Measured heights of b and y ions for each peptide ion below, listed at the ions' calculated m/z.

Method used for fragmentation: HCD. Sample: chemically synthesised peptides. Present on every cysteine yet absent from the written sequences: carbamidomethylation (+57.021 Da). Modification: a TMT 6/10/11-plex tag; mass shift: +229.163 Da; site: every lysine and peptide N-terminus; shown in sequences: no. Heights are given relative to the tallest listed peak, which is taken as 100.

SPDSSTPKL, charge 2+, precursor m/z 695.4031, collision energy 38
317.2022|100 b1
414.2550|1 b2
489.3598|4 y2
529.2819|57 b3
537.3057|4 y8++
586.4125|90 y3
616.3140|7 b4
629.8558|21 b8++
687.4603|13 y4
703.3460|13 b5
774.4922|8 y5
804.3937|20 b6
861.5243|30 y6
976.5513|4 y7
1073.6040|35 y8

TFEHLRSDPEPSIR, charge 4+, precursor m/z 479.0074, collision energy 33
175.1190|7 y1
236.6475|15 y4++
288.2030|3 y2
331.2179|3 b1
338.5292|1 b6+++
367.5399|1 b7+++
372.6975|7 b4++
375.2350|13 y3
405.8822|100 b8+++
407.2087|1 y7++
429.2396|2 b5++
438.2331|6 b9+++
472.2878|63 y4
478.2863|7 b2
481.2473|4 b10+++
507.2901|1 b6++
550.8062|1 b7++
585.3173|3 y10++
601.3304|2 y5
607.3289|13 b3
608.3196|57 b8++
653.8467|1 y11++
656.8460|11 b9++
698.3832|14 y6
721.3673|8 b10++
744.3878|1 b4

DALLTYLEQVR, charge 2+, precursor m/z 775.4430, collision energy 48
175.1190|57 y1
274.1874|11 y2
345.1971|100 b1
402.2459|22 y3
416.2343|80 b2
529.3184|82 b3
531.2885|6 y4
642.4024|47 b4
644.3726|4 y5
743.4501|32 b5
807.4359|3 y6
906.5134|8 b6
908.4836|5 y7
1021.5677|3 y8
1205.6888|7 y10

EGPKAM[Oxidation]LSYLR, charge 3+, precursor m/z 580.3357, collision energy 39
175.1190|100 y1
359.2128|33 b1
416.2343|13 b2
435.7761|20 b4++
451.2664|7 y3
471.2946|27 b5++
538.2984|7 y4
544.8124|7 b6++
644.8704|7 b8++
651.3824|7 y5

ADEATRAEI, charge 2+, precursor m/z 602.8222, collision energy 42
132.1019|13 y1
301.2073|26 b1
332.1816|2 y3
416.2343|100 b2
437.2350|53 b6++
472.7536|8 b7++
488.2827|9 y4
537.2749|19 b8++
545.2769|81 b3
589.3304|9 y5
616.3140|93 b4
660.3675|33 y6
717.3616|34 b5
789.4101|60 y7
904.4371|17 y8

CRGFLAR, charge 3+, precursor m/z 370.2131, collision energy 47
175.1190|100 y1
246.1561|24 y2
273.6546|14 b2++
302.1653|10 b3++
359.2401|17 y3
375.6996|3 b4++
390.2009|15 b1
506.3085|7 y4
563.3300|14 y5
750.3918|3 b4

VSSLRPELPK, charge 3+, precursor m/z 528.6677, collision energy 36
237.1679|14 y2++
293.7099|2 y3++
329.2386|15 b1
376.2757|18 y1
386.7476|61 b5++
406.7576|7 y5++
416.2707|7 b2
435.2740|2 b6++
473.3285|95 y2
484.8082|2 y6++
499.7953|36 b7++
503.3027|22 b3
541.3502|3 y7++
556.3373|10 b8++
584.8662|5 y8++
586.4125|21 y3
604.8636|3 b9++
616.3867|14 b4
628.3822|29 y9++
715.4551|100 y4
772.4879|2 b5
812.5079|39 y5
998.5832|3 b7
1111.6672|2 b8